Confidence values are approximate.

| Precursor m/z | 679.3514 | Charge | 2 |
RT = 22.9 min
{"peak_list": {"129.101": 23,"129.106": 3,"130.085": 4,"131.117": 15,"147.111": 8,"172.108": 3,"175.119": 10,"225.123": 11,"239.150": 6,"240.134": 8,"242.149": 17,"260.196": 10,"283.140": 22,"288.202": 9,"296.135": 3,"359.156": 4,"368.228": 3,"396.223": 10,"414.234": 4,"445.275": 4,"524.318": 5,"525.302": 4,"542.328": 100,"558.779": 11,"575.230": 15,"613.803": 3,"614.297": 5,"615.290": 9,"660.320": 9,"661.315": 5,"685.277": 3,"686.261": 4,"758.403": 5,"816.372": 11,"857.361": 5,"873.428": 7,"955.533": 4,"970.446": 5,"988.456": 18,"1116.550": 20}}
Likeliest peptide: LQKDDTDPGQLK
Certainty: almost certain, 99%
Chemical formula: C57H96N16O22 | Calculated mass: 1356.6885 Da | From protein: Origin recognition complex subunit 5 (ORC5, O43913) | Location: 281-292 | Taxon: Homo sapiens | Stretches of unproven order: L1-Q2, T6-D7
Assignments: y1 147.111, y2 260.196, y4 445.275, y5 542.328, y7 758.403, y8 873.428, y9 988.456, y10 1116.550, y10++ 558.779, b2 242.149, b7 816.372, b9 970.446, y1-H2O 129.101, y1-NH3 130.085, y5-NH3 525.302, y11-H2O++ 613.803, y11-NH3++ 614.297, b2-NH3 225.123, int. PGQ 283.140, int. KDD 359.156, int. PGQL 396.223

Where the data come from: The sample material stems from Homo sapiens. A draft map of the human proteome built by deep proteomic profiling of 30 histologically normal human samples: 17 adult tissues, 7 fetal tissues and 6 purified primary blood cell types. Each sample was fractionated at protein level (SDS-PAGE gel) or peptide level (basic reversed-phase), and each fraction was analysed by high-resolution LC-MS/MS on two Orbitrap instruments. Recorded for this sample: clinical group: histologically normal; time: adult; material: testis; extract: basic reversed-phase peptide fractionation; method: basic reversed-phase fractionation, LTQ Orbitrap Elite; fraction: 13. Proteolytic enzyme: trypsin. Fragmentation: HCD.